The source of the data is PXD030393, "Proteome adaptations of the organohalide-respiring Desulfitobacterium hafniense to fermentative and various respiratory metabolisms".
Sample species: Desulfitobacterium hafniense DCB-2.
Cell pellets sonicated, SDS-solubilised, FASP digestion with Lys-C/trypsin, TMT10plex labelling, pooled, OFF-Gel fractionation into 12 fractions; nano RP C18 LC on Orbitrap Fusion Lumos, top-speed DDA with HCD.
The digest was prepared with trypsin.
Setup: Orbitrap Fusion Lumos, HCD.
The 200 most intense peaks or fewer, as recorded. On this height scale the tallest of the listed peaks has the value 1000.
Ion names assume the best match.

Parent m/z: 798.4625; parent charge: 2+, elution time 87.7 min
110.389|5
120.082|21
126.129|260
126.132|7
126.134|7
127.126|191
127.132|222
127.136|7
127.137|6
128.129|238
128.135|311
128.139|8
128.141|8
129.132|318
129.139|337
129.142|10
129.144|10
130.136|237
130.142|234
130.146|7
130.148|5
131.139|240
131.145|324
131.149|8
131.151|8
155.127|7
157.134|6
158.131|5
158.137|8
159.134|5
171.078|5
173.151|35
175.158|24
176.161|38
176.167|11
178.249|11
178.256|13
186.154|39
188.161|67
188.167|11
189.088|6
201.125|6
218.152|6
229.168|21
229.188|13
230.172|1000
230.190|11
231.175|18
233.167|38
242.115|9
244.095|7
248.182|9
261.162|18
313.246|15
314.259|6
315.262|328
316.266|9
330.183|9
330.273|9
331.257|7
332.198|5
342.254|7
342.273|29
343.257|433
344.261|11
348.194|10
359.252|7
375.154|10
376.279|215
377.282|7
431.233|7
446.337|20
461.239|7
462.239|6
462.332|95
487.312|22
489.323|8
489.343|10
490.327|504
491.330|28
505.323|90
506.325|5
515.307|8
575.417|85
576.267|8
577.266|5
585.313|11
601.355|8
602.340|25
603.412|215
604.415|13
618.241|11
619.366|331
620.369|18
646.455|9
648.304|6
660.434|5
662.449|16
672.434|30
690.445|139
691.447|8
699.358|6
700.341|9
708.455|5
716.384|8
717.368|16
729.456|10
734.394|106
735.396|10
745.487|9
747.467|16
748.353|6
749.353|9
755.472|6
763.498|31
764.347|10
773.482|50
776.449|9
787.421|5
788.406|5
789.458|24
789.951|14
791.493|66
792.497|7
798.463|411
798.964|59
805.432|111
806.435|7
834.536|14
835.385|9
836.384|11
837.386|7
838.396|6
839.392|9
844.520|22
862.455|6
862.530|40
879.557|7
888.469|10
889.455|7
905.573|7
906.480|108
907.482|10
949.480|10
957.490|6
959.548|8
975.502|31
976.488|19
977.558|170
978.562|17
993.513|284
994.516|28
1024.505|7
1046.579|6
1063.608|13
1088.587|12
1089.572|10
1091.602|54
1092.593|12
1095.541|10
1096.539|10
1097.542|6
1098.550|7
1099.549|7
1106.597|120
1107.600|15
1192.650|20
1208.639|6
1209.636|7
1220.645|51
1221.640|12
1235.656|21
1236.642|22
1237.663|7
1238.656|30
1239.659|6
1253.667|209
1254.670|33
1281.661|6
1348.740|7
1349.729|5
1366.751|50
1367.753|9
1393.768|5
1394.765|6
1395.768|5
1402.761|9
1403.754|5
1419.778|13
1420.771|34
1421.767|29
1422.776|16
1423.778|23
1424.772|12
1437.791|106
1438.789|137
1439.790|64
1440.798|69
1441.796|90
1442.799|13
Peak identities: 376.279 = y1 +K[TMT6plex] | 505.323 = y2 +E | 619.366 = y3 +N | 734.394 = y4 +D | 805.432 = y5 +A | 906.480 = y6 +T | 993.513 = y7 +S | 1106.597 = y8 +I | 1253.667 = y9 +F | 343.257 = b1 +[TMT6plex]-I | 490.327 = b2 +F | 603.412 = b3 +I | 690.445 = b4 +S | 791.493 = b5 +T | 862.530 = b6 +A | 977.558 = b7 +D | 1091.602 = b8 +N | 1220.645 = b9 +E | 359.252 = y1-NH3 | 487.312 = y2-H2O | 601.355 = y3-H2O | 602.340 = y3-NH3 | 716.384 = y4-H2O | 717.368 = y4-NH3 | 787.421 = y5-H2O | 788.406 = y5-NH3 | 888.469 = y6-H2O | 889.455 = y6-NH3 | 975.502 = y7-H2O | 976.488 = y7-NH3 | 1088.587 = y8-H2O | 1089.572 = y8-NH3 | 1235.656 = y9-H2O | 1236.642 = y9-NH3 | 672.434 = b4-H2O | 773.482 = b5-H2O | 844.520 = b6-H2O | 959.548 = b7-H2O | 315.262 = a1 | 462.332 = a2 | 575.417 = a3 | 662.449 = a4 | 763.498 = a5 | 834.536 = a6 | 1063.608 = a8 | 1192.650 = a9 | 789.458 = parent-H2O++ | 798.463 = parent++ | 171.078 = int(ST-H2O) | 189.088 = int(ST) | 201.125 = int(IS) | 233.167 = int(FI-CO) | 244.095 = int(NE) | 261.162 = int(FI) | 330.183 = int(FIS-H2O) | 348.194 = int(FIS) | 375.154 = int(STAD) | 120.082 = imm(F) | 230.172 = whole tag | 126.129 = reporter | 126.132 = reporter | 126.134 = reporter | 127.126 = reporter | 127.132 = reporter | 127.136 = reporter | 127.137 = reporter | 128.129 = reporter | 128.135 = reporter | 128.139 = reporter | 128.141 = reporter | 129.132 = reporter | 129.139 = reporter | 129.142 = reporter | 129.144 = reporter | 130.136 = reporter | 130.142 = reporter | 130.146 = reporter | 130.148 = reporter | 131.139 = reporter | 131.145 = reporter | 131.149 = reporter | 131.151 = reporter | 231.175 = whole tag 13C | 316.266 = a1 13C | 344.261 = b1 13C | 377.282 = y1 13C | 491.330 = b2 13C | 506.325 = y2 13C | 604.415 = b3 13C | 620.369 = y3 13C | 691.447 = b4 13C | 735.396 = y4 13C | 792.497 = b5 13C | 798.964 = parent++ 13C | 806.435 = y5 13C | 907.482 = y6 13C | 978.562 = b7 13C | 994.516 = y7 13C | 1107.600 = y8 13C | 1221.640 = b9 13C | 1254.670 = y9 13C
Putative peptide: [TMT6plex]-IFISTADNEK[TMT6plex], 0.99
Modifications: a TMT 6/10/11-plex tag on the N-terminus and a TMT 6/10/11-plex tag on K10; Theoretical neutral mass: 1594.8972 Da; Error: +8.3 ppm; Share of listed intensity explained: 85%; Cleavages seen: 9 of 9; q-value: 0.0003; Taxon: Desulfitobacterium hafniense; Order taken from the database: none